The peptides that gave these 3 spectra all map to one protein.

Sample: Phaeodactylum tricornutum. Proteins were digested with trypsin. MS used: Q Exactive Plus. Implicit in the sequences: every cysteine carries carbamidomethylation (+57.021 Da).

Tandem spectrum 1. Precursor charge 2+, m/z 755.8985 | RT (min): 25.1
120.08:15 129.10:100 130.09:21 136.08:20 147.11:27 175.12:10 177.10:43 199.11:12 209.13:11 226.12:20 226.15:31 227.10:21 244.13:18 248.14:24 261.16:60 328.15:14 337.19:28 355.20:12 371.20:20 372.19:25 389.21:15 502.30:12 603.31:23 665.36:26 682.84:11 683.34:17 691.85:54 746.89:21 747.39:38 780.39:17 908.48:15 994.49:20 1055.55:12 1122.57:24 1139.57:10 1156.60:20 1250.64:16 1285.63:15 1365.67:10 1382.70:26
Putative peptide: KPETFKDYLQNK
Reliability: 0.99
Explained peaks: imm(F) = 120.08 | y1-H2O = 129.10 | y1-NH3 = 130.09 | imm(Y) = 136.08 | y1 = 147.11 | internal PE-CO = 199.11 | b2-NH3 = 209.13 | b2 = 226.15 | internal PE = 227.10 | y2-NH3 = 244.13 | y2 = 261.16 | internal PET = 328.15 | b3-H2O = 337.19 | b3 = 355.20 | y3-H2O = 371.20 | y3-NH3 = 372.19 | y3 = 389.21 | y4 = 502.30 | b5 = 603.31 | y5 = 665.36 | b11++ = 682.84 | y11-NH3++ = 683.34 | y11++ = 691.85 | precursor-H2O++ = 746.89 | precursor-NH3++ = 747.39 | y6 = 780.39 | y7 = 908.48 | y8 = 1055.55 | b9 = 1122.57 | y9-NH3 = 1139.57 | y9 = 1156.60 | b10 = 1250.64 | y10 = 1285.63 | y11-NH3 = 1365.67 | y11 = 1382.70

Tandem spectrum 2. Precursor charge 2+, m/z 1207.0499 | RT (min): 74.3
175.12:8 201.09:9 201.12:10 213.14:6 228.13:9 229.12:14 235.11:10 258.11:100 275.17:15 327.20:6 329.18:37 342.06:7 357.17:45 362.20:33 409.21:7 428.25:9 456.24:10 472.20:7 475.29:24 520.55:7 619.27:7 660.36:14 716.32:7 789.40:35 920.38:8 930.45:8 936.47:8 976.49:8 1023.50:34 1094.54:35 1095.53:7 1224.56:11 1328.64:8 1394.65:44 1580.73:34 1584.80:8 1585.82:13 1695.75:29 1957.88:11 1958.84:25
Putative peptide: GAEVVDFDWGNEASFENALSGAK
Reliability: 0.99
Explained peaks: internal AE = 201.09 | y2-NH3 = 201.12 | internal EV = 229.12 | internal SF = 235.11 | b3 = 258.11 | y3 = 275.17 | a4 = 329.18 | b4 = 357.17 | y4 = 362.20 | a5 = 428.25 | b5 = 456.24 | y5 = 475.29 | y7 = 660.36 | y8 = 789.40 | y9 = 936.47 | y10 = 1023.50 | y11 = 1094.54 | y14 = 1394.65 | y15 = 1580.73 | y16 = 1695.75 | y18 = 1957.88

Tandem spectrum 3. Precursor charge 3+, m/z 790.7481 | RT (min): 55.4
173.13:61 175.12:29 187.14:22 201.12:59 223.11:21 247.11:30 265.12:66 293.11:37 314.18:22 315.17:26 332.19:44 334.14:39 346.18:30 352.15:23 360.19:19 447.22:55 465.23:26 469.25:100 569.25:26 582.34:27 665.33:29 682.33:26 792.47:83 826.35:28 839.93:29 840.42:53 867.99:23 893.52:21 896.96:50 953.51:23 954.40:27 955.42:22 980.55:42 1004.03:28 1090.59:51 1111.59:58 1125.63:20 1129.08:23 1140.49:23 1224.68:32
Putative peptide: ISYTILCASHLMSTPLIHQGK
Reliability: 0.99
Explained peaks: a2 = 173.13 | b2 = 201.12 | internal YT-H2O = 247.11 | internal YT = 265.12 | y3-H2O = 314.18 | y3-NH3 = 315.17 | y3 = 332.19 | internal SYT-H2O = 334.14 | b3-H2O = 346.18 | internal SYT = 352.15 | b4-H2O = 447.22 | b4 = 465.23 | y4 = 469.25 | y5 = 582.34 | y7 = 792.47 | y15++ = 840.42 | y8 = 893.52 | y16++ = 896.96 | y17++ = 953.51 | y9 = 980.55 | y18++ = 1004.03 | y10 = 1111.59 | y20++ = 1129.08 | y11 = 1224.68

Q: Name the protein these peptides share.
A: NAD(P)-binding domain-containing protein (PTTT1_LOCUS31397, A0A8J9SAC1).

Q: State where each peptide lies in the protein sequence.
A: GAEVVDFDWGNEASFENALSGAK (85-107), ISYTILCASHLMSTPLIHQGK (179-199), KPETFKDYLQNK (324-335).

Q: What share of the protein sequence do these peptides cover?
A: Sequence coverage: 56/345 residues, 16%.